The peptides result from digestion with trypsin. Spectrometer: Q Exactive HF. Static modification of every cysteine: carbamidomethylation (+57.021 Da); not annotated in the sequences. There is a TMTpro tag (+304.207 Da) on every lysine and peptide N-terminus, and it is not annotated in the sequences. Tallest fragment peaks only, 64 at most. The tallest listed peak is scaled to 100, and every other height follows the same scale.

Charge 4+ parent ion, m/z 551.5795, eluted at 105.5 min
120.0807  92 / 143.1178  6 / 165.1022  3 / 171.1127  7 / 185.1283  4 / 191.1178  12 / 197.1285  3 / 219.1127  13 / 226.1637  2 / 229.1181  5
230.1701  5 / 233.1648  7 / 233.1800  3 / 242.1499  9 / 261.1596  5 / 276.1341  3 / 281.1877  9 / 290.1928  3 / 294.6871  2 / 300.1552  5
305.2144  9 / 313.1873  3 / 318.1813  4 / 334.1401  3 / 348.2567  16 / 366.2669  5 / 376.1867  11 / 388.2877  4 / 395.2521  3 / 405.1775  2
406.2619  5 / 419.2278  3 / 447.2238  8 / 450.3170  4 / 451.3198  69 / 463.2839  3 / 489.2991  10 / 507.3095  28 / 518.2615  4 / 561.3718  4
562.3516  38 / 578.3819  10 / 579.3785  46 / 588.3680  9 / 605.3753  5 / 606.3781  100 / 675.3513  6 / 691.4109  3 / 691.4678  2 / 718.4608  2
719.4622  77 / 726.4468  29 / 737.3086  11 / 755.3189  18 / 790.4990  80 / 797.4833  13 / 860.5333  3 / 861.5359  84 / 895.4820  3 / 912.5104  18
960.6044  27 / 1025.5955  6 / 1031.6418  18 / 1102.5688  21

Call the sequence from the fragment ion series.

The uncharged mass of the precursor at m/z 551.5795 (4+) is 2202.289 Da.

y ions: C-terminus first, starting mass water plus a proton (19.018):
y1 451.3198: +432.3020 = K(+304.21)
y2 579.3785: +128.0587 = Q
y3 726.4468: +147.0683 = F
y4 797.4833: +71.0365 = A
y5 912.5104: +115.0271 = D
y6 1025.5955: +113.0851 = L/I
Intact peptide (MH+) less the final y ion: 1177.70 = a stretch that the mass alone does not identify

b ladder, starting at 1.007 for a proton, read from the N-terminus:
b1 406.2619: +405.2546 = T with the terminal +304.21
b2 507.3095: +101.0476 = T
b3 606.3781: +99.0686 = V
b4 719.4622: +113.0841 = L/I
b5 790.4990: +71.0368 = A
b6 861.5359: +71.0369 = A
b7 960.6044: +99.0685 = V
b8 1031.6418: +71.0374 = A

Joining the ladders at b 1031.6418 and y 1025.5955: 147.07 = F

Calculated mass 2202.291 Da; matched peptide TTVLAAVAFLDAFQK. The steps do not tell L from I, so the letters chosen there are not shown by the ladders.

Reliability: near certain
Fragment matches:
b3	606.3781
immonium F	120.0807
b6	861.5359
b5	790.4990
b4	719.4622
y1	451.3198
y2	579.3785
y2-NH3	562.3516
y3	726.4468
b2	507.3095
b7	960.6044
y5	912.5104
b8	1031.6418
int. AF	219.1127
y4	797.4833
int. AF-CO	191.1178
int. FLD	376.1867
b2-H2O	489.2991
a3	578.3819
b3-H2O	588.3680
cleaved tag	305.2144
int. AAV	242.1499
int. AFLD	447.2238
int. AV	171.1127
int. FL-CO	233.1648
y6	1025.5955
int. AV-CO	143.1178
int. LDA	300.1552
int. FL	261.1596
b1	406.2619
int. LD	229.1181
y2-H2O	561.3718
int. LA	185.1283
int. VAF	318.1813
y2 2+	290.1928
int. DAF	334.1401
y5-NH3	895.4820
int. FQ	276.1341
int. AAVA	313.1873
y1 2+	226.1637
a4	691.4678